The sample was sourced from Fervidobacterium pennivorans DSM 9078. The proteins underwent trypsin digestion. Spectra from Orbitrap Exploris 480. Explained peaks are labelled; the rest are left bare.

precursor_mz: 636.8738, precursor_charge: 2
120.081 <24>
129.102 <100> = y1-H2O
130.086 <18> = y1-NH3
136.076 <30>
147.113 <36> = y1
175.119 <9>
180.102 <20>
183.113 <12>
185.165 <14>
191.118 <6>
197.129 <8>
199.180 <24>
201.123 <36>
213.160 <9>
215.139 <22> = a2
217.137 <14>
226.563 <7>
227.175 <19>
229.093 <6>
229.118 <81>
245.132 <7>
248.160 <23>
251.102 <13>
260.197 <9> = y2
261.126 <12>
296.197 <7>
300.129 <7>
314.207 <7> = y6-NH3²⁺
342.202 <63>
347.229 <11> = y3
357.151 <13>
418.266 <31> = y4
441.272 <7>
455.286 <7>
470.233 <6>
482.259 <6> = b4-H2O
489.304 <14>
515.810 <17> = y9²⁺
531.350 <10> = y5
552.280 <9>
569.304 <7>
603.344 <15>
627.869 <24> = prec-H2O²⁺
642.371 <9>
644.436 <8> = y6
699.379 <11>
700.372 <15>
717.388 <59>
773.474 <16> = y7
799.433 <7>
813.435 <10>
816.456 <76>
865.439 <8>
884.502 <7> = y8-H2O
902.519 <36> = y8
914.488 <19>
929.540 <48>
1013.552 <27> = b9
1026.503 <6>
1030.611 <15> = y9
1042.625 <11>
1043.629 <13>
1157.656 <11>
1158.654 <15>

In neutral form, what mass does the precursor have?
It is 1271.733 Da, since (m/z − 1.00728) × 2 gives that value.

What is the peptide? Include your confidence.
ELKEEILASLK (very high)
Likely interfering peptide: IDILVNNAGITK/2 at m/z 635.87, with b2 229.118, y2 248.160, b3 342.202, b4 455.286, y5 489.304, y6 603.344, y7 717.388, y8 816.456, y9 929.540, y10 1042.625, y11 1157.656